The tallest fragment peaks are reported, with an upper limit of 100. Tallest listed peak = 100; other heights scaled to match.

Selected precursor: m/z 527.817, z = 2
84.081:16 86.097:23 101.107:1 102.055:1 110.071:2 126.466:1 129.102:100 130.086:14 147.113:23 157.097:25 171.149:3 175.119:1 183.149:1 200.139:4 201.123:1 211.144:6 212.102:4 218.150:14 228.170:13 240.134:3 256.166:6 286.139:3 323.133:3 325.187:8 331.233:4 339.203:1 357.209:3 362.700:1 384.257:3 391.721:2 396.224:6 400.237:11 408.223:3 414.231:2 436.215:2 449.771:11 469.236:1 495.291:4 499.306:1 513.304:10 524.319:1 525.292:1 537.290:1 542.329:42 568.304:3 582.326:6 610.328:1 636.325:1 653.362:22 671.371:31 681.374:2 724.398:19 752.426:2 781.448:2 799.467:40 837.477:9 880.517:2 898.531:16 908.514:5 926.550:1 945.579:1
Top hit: GVVKEPNLAK, 0.99
Mods: none
Molecular formula: C47H83N13O14
Matched intensity: 89%
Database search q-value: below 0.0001
Precursor neutral mass: 1053.619 Da
Annotation:
ion	m/z
K-NH3 immonium	84.081
L/I immonium	86.097
K immonium	101.107
E immonium	102.055
a2	129.102
y1-NH3	130.086
y1	147.113
b2	157.097
y2-H2O	200.139
y2-NH3	201.123
PN internal	212.102
y2	218.150
a3	228.170
b3	256.166
PNL internal	325.187
y3	331.233
b7^2	362.700
b4	384.257
y7-NH3^2	391.721
PNLA internal	396.224
y7^2	400.237
y8^2	449.771
b5-H2O	495.291
y9^2	499.306
b5	513.304
y5	542.329
y6-H2O	653.362
y6	671.371
b7	724.398
y7	799.467
b8	837.477
y8-H2O	880.517
y8	898.531
b9	908.514

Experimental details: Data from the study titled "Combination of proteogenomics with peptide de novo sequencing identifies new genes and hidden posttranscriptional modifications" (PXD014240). organism=Sordaria macrospora. Experimental condition: strain: R19027 (wild type); genotype: wild type; genome: PRJNA391581; material: mycelium; time: 7 days; medium: BMM liquid medium; method: trypsin digestion, pH 8. The digesting enzyme was trypsin.